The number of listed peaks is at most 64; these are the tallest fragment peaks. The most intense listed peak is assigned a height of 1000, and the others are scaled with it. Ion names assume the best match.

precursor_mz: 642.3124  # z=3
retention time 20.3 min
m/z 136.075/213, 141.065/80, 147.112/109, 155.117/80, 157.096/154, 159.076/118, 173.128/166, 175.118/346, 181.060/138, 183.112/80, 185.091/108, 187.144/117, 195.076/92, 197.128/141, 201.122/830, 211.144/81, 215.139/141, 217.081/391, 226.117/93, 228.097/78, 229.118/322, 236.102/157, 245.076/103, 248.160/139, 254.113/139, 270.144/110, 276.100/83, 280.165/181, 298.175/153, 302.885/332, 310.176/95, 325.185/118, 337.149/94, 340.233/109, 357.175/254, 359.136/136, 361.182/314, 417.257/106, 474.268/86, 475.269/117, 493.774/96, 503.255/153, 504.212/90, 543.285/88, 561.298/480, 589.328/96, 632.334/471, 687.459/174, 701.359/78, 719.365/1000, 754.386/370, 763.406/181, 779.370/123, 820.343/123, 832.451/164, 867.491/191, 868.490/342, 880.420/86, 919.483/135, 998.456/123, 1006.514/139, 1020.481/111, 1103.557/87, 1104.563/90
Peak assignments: no assignments
Likeliest peptide: unassigned

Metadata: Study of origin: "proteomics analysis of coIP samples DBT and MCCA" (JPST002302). The sample was obtained from Mus musculus. Experimental condition: treatment: anti-DBT antibody pull-down. Digestion was done with trypsin. Fragmentation: HCD; instrument: Q Exactive.